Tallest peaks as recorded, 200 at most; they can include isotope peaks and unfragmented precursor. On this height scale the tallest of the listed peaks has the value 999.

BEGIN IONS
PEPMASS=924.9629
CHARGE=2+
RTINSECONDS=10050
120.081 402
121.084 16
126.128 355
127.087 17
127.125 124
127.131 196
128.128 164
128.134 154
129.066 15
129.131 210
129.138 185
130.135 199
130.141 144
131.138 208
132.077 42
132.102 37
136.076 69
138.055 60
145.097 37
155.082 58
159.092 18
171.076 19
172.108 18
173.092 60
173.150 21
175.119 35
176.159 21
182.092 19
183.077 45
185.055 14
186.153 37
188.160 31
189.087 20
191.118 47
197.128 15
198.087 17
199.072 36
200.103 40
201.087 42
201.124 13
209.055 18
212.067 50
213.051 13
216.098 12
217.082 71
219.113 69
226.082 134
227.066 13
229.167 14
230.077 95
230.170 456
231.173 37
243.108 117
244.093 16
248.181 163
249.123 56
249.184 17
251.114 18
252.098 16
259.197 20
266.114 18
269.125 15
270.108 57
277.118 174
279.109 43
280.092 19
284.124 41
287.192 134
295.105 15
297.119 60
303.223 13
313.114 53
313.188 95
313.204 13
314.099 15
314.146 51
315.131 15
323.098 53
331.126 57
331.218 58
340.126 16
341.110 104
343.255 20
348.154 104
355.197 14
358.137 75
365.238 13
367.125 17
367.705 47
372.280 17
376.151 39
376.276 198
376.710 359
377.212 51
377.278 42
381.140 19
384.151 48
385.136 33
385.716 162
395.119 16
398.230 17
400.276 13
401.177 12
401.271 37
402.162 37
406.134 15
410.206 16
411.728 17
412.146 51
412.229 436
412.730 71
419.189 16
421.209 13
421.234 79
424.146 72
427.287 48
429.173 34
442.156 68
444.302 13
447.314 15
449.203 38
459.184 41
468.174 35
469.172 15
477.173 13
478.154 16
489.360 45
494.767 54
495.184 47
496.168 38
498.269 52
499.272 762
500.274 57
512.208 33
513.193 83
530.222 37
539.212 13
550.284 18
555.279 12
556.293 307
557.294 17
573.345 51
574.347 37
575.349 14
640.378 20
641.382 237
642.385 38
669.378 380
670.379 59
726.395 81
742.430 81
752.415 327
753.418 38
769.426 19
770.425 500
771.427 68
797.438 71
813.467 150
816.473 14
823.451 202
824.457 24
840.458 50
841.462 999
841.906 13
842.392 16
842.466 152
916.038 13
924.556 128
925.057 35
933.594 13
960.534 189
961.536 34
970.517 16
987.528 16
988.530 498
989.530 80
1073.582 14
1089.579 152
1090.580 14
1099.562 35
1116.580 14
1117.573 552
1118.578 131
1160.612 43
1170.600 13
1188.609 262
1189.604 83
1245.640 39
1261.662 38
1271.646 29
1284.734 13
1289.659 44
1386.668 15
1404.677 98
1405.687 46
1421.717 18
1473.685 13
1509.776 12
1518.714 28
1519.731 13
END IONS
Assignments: 132.102 (y1 +I), 287.192 (b1 +(tmt)-G), 499.272 (b3 +PD), 556.293 (b4 +G), 669.378 (b5 +L), 770.425 (b6 +T), 841.462 (b7 +A), 988.530 (b8 +F), 1117.573 (b9 +E), 1188.609 (b10 +A), 1289.659 (b11 +T), 1404.677 (b12 +D), 1518.714 (b13 +N), 313.188 (y3-H2O), 752.415 (b6-H2O), 823.451 (b7-H2O), 970.517 (b8-H2O), 1099.562 (b9-H2O), 1170.600 (b10-H2O), 1271.646 (b11-H2O), 1386.668 (b12-H2O), 259.197 (a1), 641.382 (a5), 742.430 (a6), 813.467 (a7), 960.534 (a8), 1089.579 (a9), 1160.612 (a10), 1261.662 (a11), 145.097 (internal-TA-CO), 155.082 (internal-TA-H2O), 172.108 (internal-QA-CO), 173.092 (internal-TA), 183.077 (internal-EA-H2O), 189.087 (internal-TD-CO), 191.118 (internal-AF-CO), 199.072 (internal-TD-H2O), 200.103 (internal-QA), 201.087 (internal-EA), 217.082 (internal-TD), 219.113 (internal-AF), 230.077 (internal-DN), 243.108 (internal-NQ), 249.123 (internal-FE-CO), 270.108 (internal-PDG), 277.118 (internal-FE), 313.114 (internal-TDN-H2O), 314.146 (internal-NQA), 331.126 (internal-TDN), 348.154 (internal-AFE), 358.137 (internal-DNQ), 402.162 (internal-ATDN), 419.189 (internal-AFEA), 429.173 (internal-DNQA), 449.203 (internal-TAFE), 459.184 (internal-TDNQ), 555.279 (internal-PDGLTA), 120.081 (F immonium), 230.170 (whole tag), 126.128 (reporter ion), 127.125 (reporter ion), 127.131 (reporter ion), 128.128 (reporter ion), 128.134 (reporter ion), 129.131 (reporter ion), 129.138 (reporter ion), 130.135 (reporter ion), 130.141 (reporter ion), 131.138 (reporter ion), 121.084 (F immonium iso1), 231.173 (whole tag iso1), 500.274 (b3 iso1), 557.294 (b4 iso1), 642.385 (a5 iso1), 670.379 (b5 iso1), 753.418 (b6-H2O iso1), 771.427 (b6 iso1), 824.457 (b7-H2O iso1), 842.466 (b7 iso1), 961.536 (a8 iso1), 989.530 (b8 iso1), 1090.580 (a9 iso1), 1118.578 (b9 iso1), 1189.604 (b10 iso1), 1405.687 (b12 iso1)
Plausible peptides:
1) (tmt)-GPDGLTAFEATDNQAI (99%)
Chemical formula: C77[13C]4H126N19[15N]O29
Monoisotopic mass: 1847.9104 Da
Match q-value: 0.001
Protein's organism: Homo sapiens
Neutral mass: 1847.911 Da
Order taken from the database: P2-D3, Q14-A15

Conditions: The sample was taken from Homo sapiens. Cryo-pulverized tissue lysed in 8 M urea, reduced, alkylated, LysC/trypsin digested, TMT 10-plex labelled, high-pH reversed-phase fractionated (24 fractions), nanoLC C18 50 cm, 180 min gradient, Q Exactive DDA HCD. Recorded for this sample: material: lung tissue; clinical group: never-smoker lung adenocarcinoma without EGFR or ALK alteration; extract: tryptic peptides, high-pH reversed-phase fraction, global proteome; fraction: 18. Protein digestion was performed with trypsin. MS2 spectra: HCD, acquired on Q Exactive.